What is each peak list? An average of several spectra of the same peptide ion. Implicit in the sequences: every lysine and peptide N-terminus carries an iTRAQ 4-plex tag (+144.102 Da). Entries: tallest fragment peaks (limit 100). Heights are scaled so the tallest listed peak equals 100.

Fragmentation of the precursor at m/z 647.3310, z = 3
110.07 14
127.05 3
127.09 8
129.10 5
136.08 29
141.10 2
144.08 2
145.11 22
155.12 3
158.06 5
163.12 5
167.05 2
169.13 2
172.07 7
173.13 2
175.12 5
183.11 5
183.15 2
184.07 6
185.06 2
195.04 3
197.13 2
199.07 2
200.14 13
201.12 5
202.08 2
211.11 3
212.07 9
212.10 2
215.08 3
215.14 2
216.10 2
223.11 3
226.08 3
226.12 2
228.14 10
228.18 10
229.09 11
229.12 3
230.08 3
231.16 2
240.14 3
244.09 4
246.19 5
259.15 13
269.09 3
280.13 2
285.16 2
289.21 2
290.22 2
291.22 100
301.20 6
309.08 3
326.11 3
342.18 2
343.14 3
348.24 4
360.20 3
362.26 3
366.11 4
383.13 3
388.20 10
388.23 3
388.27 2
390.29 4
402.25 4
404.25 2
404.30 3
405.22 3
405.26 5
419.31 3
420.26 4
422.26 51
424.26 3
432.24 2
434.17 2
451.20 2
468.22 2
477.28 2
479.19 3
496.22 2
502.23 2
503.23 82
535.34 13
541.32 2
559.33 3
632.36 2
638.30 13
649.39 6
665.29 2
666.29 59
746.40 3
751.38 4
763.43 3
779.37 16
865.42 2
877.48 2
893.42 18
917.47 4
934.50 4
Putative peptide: NEDYINIGNNNLMK
P(correct): 0.99
Chemical formula: C77[13C]6H134N22[15N]2O27S
Monoisotopic mass: 1938.9713 Da
Intensity explained: 68%
Backbone bonds with an ion: 13 of 13
Peak labels: {"136.08": "immonium Y", "144.08": "GN-CO internal", "145.11": "intact tag", "172.07": "GN internal", "200.14": "IN-CO internal", "228.14": "IN internal", "229.09": "NN internal", "231.16": "a1", "259.15": "b1", "285.16": "NIG internal", "291.22": "y1", "342.18": "NNL internal", "343.14": "NNN internal", "360.20": "a2", "388.20": "b2", "404.25": "y2-H2O", "422.26": "y2", "503.23": "b3", "535.34": "y3", "632.36": "y4-NH3", "638.30": "a4", "649.39": "y4", "666.29": "b4", "746.40": "y5-NH3", "751.38": "a5", "763.43": "y5", "779.37": "b5", "865.42": "a6", "877.48": "y6", "893.42": "b6", "917.47": "y7-NH3", "934.50": "y7"}

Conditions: The specimen is from Plasmodium falciparum. Acquired with HCD fragmentation.